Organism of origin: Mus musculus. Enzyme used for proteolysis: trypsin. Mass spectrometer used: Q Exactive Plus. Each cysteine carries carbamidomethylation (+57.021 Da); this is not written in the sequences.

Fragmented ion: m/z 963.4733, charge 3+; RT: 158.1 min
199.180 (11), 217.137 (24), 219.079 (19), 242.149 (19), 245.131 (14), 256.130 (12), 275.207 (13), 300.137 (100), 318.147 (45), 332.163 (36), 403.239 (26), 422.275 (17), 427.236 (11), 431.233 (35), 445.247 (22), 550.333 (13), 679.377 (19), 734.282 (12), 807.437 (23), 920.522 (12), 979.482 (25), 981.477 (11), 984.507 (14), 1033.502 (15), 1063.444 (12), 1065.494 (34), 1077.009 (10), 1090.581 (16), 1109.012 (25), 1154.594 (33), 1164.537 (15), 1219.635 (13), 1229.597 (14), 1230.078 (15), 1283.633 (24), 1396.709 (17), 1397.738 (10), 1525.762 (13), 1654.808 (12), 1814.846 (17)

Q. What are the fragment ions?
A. y2 +KK (275.207) | y3 +F (422.275) | y4 +Q (550.333) | y5 +E (679.377) | y6 +Q (807.437) | y7 +I (920.522) | y9 +SM[Oxidation] (1154.594) | y10 +E (1283.633) | y11 +L (1396.709) | y12 +E (1525.762) | y13 +E (1654.808) | y14 +C (1814.846) | y17(2+) +PAF (1065.494) | y18(2+) +S (1109.012) | y20(2+) +LQ (1229.597) | b3 +VSM (318.147) | b4 +I (431.233) | y10-CH4SO (1219.635) | y17-CH4SO(2+) (1033.502) | y18-CH4SO(2+) (1077.009) | y19-NH3(2+) (1164.537) | b3-H2O (300.137) | a4 (403.239) | int(MI-CO) (217.137) | int(SM) (219.079) | int(LQ) (242.149) | int(MI) (245.131) | int(SPA) (256.130) | int(SMI) (332.163) | int(SMIL) (445.247) | int(PAFCEE) (734.282)

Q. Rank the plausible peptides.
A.
1. VSMILQSPAFCEELESM[Oxidation]IQEQFKK	strong

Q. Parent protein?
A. Alpha-adducin (Add1, Q9QYC0), residues 58 to 81.